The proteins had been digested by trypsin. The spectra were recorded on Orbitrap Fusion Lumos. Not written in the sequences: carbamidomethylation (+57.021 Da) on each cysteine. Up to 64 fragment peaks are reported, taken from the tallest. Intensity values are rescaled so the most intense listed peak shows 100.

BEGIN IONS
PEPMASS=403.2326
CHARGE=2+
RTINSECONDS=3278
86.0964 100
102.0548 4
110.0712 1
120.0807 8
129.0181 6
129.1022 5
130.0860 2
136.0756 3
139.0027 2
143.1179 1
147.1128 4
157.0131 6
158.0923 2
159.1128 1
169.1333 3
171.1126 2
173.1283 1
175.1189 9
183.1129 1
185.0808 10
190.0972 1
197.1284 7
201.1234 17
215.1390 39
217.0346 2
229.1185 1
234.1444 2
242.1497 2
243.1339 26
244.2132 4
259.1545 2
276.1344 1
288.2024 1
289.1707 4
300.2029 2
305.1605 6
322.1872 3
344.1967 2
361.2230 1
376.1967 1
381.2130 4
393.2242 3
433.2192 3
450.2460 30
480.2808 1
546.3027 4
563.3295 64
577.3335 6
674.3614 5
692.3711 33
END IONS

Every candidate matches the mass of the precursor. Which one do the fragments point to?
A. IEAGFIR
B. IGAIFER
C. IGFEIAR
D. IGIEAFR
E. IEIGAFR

E fits best. Match counts for b and y ions: 5 for A, 4 for B, 3 for C, 5 for D and 7 for E.

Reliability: 99%
Marked peaks:
- immonium L/I, 86.0964
- immonium E, 102.0548
- immonium F, 120.0807
- int IG-CO, 143.1179
- y1-NH3, 158.0923
- int IG, 171.1126
- y1, 175.1189
- a2, 215.1390
- int IGA, 242.1497
- b2, 243.1339
- int GAF, 276.1344
- y2-NH3, 305.1605
- y2, 322.1872
- y3-NH3, 376.1967
- y3, 393.2242
- y4-NH3, 433.2192
- y4, 450.2460
- y5-NH3, 546.3027
- y5, 563.3295
- y6-H2O, 674.3614
- y6, 692.3711